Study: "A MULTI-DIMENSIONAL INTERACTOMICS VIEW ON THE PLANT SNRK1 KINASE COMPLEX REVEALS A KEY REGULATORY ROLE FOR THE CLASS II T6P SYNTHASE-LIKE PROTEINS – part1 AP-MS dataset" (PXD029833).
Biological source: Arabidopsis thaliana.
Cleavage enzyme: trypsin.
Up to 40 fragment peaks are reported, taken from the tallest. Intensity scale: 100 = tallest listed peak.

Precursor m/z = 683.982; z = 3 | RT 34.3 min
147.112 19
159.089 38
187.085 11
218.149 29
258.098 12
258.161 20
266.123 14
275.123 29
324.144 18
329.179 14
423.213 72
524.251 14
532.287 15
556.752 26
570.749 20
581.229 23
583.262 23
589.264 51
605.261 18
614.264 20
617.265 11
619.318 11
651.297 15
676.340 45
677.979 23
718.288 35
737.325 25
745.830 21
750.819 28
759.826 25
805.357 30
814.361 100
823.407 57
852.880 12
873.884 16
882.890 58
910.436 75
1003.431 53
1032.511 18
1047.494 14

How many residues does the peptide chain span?
Residues: 17.

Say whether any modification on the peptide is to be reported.
No, nothing to report.

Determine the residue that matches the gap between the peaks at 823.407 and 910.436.
Difference 87.029, in line with serine (S) (residue mass 87.032).

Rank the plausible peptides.
VWHHQEADHSFGSWQAK (prob. 99%)

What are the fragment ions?
147.112 → y1
159.089 → imm W
218.149 → y2
258.161 → a2
266.123 → int HQ
275.123 → int HH
324.144 → int WH
329.179 → y3-NH3
423.213 → b3
524.251 → y9²⁺
532.287 → y4
570.749 → b9²⁺
589.264 → int WHHQ
605.261 → b10-H2O²⁺
614.264 → b10²⁺
619.318 → y5
676.340 → y6
677.979 → precursor-H2O³⁺
737.325 → y13-NH3²⁺
745.830 → y13²⁺
750.819 → b13-H2O²⁺
759.826 → b13²⁺
805.357 → y14-H2O²⁺
814.361 → y14²⁺
823.407 → y7
873.884 → y15-H2O²⁺
882.890 → y15²⁺
910.436 → y8
1003.431 → b8
1047.494 → y9

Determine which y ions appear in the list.
y1, y2, y4, y5, y6, y7, y8, y9, y13, y14 and y15.

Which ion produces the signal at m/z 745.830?
The identity of the m/z 745.830 peak is y13²⁺: the last 13 residues (QEADHSFGSWQAK), charge 2+.

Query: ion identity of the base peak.
For m/z 814.361, the assignment is y14²⁺: the last 14 residues (HQEADHSFGSWQAK), charge 2+.